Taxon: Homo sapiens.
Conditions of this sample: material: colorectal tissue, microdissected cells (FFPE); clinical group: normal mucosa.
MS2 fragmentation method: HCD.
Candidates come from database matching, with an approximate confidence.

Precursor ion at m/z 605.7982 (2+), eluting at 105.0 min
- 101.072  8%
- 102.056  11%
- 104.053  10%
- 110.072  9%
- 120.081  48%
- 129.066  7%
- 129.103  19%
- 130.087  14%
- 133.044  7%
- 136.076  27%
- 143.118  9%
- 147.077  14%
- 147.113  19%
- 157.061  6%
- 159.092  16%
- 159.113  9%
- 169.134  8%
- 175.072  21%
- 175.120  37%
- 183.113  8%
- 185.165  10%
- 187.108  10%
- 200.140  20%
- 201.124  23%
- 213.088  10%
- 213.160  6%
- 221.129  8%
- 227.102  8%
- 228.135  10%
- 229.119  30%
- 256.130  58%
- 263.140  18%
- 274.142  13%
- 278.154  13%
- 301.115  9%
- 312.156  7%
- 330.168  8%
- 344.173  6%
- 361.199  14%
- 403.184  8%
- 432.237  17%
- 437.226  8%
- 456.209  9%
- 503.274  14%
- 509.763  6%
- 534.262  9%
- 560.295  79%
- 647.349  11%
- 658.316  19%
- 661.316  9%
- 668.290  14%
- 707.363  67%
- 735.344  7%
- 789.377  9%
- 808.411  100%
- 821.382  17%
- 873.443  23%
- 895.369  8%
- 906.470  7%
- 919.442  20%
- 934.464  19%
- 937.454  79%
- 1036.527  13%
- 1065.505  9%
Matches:
1. SSVETFGAAWR [secure, 99%]
Modifications: none
Molecular formula: C54H79N15O17
Monoisotopic mass: 1209.5778 Da
Matched intensity: 64%
Observed mass: 1209.582 Da
Fragment annotation:
| m/z | ion |
|---|---|
| 808.411 | y7 |
| 560.295 | y5 |
| 937.454 | y8 |
| 707.363 | y6 |
| 256.130 | b3-H2O |
| 120.081 | imm(F) |
| 175.120 | y1 |
| 229.119 | internal VE |
| 201.124 | internal VE-CO |
| 175.072 | b2 |
| 919.442 | y8-H2O |
| 432.237 | y3 |
| 159.092 | imm(W) |
| 147.077 | a2 |
| 503.274 | y4 |
| 361.199 | y2 |
| 274.142 | b3 |
| 1036.527 | y9 |
| 102.056 | imm(E) |
| 187.108 | internal SV |
| 159.113 | internal SV-CO |
| 403.184 | b4 |
| 330.168 | internal VET |
| 101.072 | internal GA-CO |
| 312.156 | internal VET-H2O |
| 129.066 | internal GA |
| 157.061 | b2-H2O |
| 344.173 | y2-NH3 |
| 509.763 | y9-H2O++ |